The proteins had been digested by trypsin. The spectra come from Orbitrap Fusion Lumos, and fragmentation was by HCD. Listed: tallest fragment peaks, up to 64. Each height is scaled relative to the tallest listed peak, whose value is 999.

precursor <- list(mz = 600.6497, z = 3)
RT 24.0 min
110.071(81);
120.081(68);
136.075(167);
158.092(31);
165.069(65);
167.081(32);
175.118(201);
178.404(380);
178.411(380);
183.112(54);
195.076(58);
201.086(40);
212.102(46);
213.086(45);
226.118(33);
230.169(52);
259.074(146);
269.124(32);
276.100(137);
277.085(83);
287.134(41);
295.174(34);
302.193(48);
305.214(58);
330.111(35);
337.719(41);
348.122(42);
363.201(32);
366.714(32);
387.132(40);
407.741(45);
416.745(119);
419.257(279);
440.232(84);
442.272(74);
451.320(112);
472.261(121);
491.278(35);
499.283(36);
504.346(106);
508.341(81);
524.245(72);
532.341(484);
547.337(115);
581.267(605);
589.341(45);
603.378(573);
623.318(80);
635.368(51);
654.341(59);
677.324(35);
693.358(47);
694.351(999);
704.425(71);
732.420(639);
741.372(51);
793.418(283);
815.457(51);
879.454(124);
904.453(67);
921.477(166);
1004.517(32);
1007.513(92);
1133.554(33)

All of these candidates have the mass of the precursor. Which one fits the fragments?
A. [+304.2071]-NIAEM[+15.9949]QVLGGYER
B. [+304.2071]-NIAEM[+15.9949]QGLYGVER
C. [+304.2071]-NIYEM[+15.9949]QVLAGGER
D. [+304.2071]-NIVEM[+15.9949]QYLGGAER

Select A ([+304.2071]-NIAEM[+15.9949]QVLGGYER).

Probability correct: 0.99
Peak identities: 136.075 imm Y; 158.092 y1-NH3; 175.118 y1; 201.086 int(AE); 259.074 int(EM[+15.9949]-H2O); 276.100 int(M[+15.9949]Q); 277.085 int(EM[+15.9949]); 287.134 y2-NH3; 305.214 intact tag; 330.111 int(AEM[+15.9949]-H2O); 348.122 int(AEM[+15.9949]); 419.257 b1; 504.346 a2; 524.245 y4; 532.341 b2; 581.267 y5; 603.378 b3; 677.324 y6-NH3; 694.351 y6; 704.425 a4; 732.420 b4; 793.418 y7; 815.457 b5-CH4SO; 879.454 b5; 904.453 y8-NH3; 921.477 y8; 1004.517 y9-CH4SO; 1007.513 b6; 1133.554 y10-CH4SO